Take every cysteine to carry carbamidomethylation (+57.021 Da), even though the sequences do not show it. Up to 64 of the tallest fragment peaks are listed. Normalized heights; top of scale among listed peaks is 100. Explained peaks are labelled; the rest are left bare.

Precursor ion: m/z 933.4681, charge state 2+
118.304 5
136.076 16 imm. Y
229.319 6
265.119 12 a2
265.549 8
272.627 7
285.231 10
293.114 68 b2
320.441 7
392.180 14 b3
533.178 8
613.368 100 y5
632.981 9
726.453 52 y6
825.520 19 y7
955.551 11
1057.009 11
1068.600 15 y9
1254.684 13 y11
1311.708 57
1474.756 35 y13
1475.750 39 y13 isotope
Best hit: YEVYGGENEVIPEVLR, confident, 99%
Modified residues: none
Calculated mass: 1864.9207 Da
Precursor mass error: +0.5 ppm
Bonds covered: 7 of 15
Source protein: Storkhead-box protein 1 (STOX1, Q6ZVD7)
Residues: 607-622
Observed mass: 1864.922 Da
Residues whose order the peaks leave open: Y1-E2, Y4-G5, G6-E7, N8-E9, P12-R16

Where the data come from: Species: Homo sapiens. Proteolysis: trypsin. These are HCD spectra.